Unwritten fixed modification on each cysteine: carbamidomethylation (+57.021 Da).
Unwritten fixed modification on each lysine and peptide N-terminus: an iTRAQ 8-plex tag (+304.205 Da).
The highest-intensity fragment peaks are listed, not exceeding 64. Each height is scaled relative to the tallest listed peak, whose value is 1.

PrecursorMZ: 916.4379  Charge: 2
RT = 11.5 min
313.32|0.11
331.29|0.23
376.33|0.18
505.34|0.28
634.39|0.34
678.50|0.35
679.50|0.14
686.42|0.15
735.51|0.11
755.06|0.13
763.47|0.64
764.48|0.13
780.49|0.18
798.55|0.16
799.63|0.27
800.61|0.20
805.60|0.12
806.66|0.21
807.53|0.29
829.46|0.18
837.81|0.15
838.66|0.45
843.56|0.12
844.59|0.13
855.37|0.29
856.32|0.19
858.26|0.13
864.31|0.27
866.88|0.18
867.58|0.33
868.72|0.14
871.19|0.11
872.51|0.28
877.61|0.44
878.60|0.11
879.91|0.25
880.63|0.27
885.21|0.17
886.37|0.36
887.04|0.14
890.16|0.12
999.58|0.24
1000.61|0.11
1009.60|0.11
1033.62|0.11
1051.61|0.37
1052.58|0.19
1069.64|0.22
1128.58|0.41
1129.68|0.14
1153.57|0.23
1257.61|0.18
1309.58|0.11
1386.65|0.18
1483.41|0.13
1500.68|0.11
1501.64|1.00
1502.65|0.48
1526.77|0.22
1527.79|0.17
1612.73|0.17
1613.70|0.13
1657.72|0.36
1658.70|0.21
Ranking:
  AEEEHVEEEDRR: 99%
Modified residues: only the fixed ones
Formula: C67[13C]7H118N23[15N]O30
Calculated mass: 1830.8651 Da
Share of listed intensity explained: 43%
Neutral mass: 1830.861 Da
Residues the ladder does not order: H5-V6
Annotation: 313.32 is y2-H2O; 331.29 is y2; 376.33 is b1; 505.34 is b2; 634.39 is b3; 686.42 is y5-H2O; 735.51 is a4; 763.47 is b4; 764.48 is b4 M+1; 829.46 is b11 2+; 872.51 is a5; 999.58 is b6; 1000.61 is b6 M+1; 1069.64 is y8; 1128.58 is b7; 1129.68 is b7 M+1; 1257.61 is b8; 1309.58 is y10-H2O; 1386.65 is b9; 1501.64 is b10; 1502.65 is b10 M+1; 1657.72 is b11; 1658.70 is b11 M+1

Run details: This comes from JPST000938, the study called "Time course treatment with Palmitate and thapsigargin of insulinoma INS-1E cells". In terms of species, the sample is from Rattus rattus. Experimental condition: material: INS-1E insulinoma cells; strain: INS-1E. The digest was prepared with trypsin. Fragment spectra were generated by CID and measured on LTQ Orbitrap Velos. Low-resolution MS/MS; allow 0.5 m/z on fragment masses.